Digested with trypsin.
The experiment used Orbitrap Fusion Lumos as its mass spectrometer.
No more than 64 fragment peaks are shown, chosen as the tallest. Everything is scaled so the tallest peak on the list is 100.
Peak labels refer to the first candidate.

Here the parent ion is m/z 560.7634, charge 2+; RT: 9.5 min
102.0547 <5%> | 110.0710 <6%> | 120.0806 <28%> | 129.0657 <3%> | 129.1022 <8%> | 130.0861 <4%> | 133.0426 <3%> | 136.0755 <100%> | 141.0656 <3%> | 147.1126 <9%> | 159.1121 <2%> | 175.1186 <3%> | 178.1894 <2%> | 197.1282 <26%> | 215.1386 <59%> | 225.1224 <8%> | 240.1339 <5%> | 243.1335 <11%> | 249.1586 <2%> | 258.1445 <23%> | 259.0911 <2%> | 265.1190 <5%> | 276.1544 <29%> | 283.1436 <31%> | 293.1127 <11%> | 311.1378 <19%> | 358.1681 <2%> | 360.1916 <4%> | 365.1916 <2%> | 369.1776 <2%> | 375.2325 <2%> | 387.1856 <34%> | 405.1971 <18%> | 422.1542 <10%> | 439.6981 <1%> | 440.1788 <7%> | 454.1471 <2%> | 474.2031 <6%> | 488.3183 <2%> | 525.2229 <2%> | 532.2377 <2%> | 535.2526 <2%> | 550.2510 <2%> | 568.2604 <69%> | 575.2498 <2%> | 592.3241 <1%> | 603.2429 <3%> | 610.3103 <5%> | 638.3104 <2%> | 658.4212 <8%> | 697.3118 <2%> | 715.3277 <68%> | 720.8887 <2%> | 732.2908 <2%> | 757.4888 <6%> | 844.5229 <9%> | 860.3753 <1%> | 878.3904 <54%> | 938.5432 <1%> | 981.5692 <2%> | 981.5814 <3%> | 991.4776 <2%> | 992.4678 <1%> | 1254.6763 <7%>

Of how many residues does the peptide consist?
Residues: 8.

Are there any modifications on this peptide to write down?
No, none to report.

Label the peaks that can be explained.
[(147.1126, "y1 +K"), (276.1544, "y2 +E"), (405.1971, "y3 +E"), (568.2604, "y4 +Y"), (715.3277, "y5 +F"), (358.1681, "y5++"), (878.3904, "y6 +Y"), (439.6981, "y6++"), (991.4776, "y7 +L"), (243.1335, "b2 +EL"), (129.1022, "y1-H2O"), (130.0861, "y1-NH3"), (258.1445, "y2-H2O"), (387.1856, "y3-H2O"), (550.2510, "y4-H2O"), (697.3118, "y5-H2O"), (860.3753, "y6-H2O"), (225.1224, "b2-H2O"), (535.2526, "b4-H2O"), (102.0547, "a1"), (215.1386, "a2"), (259.0911, "int(EE)"), (265.1190, "int(YE-CO)"), (283.1436, "int(YF-CO)"), (293.1127, "int(YE)"), (311.1378, "int(YF)"), (422.1542, "int(YEE)"), (440.1788, "int(FYE)"), (474.2031, "int(YFY)"), (603.2429, "int(YFYE)"), (120.0806, "immonium F"), (136.0755, "immonium Y")]

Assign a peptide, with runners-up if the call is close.
ELYFYEEK
P(correct): 0.99